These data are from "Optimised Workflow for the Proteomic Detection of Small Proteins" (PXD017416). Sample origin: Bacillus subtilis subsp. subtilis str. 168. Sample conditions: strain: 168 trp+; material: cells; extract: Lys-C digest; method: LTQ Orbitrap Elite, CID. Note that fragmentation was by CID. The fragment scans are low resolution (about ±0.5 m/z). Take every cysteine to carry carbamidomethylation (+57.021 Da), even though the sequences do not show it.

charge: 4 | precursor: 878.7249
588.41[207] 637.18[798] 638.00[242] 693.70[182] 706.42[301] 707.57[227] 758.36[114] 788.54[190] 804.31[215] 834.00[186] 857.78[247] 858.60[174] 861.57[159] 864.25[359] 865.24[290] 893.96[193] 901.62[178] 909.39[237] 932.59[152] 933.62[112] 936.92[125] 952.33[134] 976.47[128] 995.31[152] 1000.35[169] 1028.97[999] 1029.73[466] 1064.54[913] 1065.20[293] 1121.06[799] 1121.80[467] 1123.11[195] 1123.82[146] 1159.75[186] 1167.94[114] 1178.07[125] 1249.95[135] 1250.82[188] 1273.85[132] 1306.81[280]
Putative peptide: [Carbamyl]-IRETYPELNIIAGNVATAEATRALIEAGADVVK
Conf.: doubtful, 30%
Observed mass: 3510.870 Da
Peak annotations:
* 588.41 = y6
* 788.54 = y8
* 901.62 = y9
* 1000.35 = y20(2+)
* 1028.97 = y21(2+)
* 1064.54 = y22(2+)
* 1121.06 = y23(2+)
* 706.42 = b5
* 932.59 = b7
* 1159.75 = b9
* 637.18 = b10(2+)
* 693.70 = b11(2+)
* 864.25 = b15(2+)
* 1249.95 = b23(2+)
* 933.62 = b7 13C